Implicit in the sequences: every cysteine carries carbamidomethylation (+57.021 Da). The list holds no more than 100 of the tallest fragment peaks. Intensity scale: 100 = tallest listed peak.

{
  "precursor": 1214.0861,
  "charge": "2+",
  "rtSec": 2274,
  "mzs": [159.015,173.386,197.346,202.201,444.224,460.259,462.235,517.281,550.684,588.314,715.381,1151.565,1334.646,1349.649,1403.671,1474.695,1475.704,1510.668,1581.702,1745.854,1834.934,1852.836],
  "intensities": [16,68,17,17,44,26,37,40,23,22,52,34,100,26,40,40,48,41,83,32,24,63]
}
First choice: SVFGAIGTIACP[Oxidation]SSTTCLAGGQGAK
Reliability: 0.35
Lower-ranked matches: something unlisted 0.65
Observed mass: 2426.158 Da
Marked peaks:
m/z 444.224: b5-H2O
m/z 460.259: y5
m/z 462.235: b5
m/z 517.281: y6
m/z 588.314: y7
m/z 715.381: b8-H2O
m/z 1510.668: y15
m/z 1581.702: y16
m/z 1852.836: y19

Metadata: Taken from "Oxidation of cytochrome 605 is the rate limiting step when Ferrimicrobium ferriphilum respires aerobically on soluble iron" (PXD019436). organism=Ferrimicrobium acidiphilum DSM 19497. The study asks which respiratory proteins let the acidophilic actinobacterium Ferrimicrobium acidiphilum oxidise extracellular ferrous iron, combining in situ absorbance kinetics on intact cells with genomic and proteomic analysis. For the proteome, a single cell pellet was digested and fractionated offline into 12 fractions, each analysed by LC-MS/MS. Recorded for this sample: run type: fraction series; strain: DSM 19497; material: cells; fraction: basic reverse phase fraction 03. Proteins were digested with trypsin. Spectra were acquired by HCD fragmentation; the instrument was Orbitrap Fusion.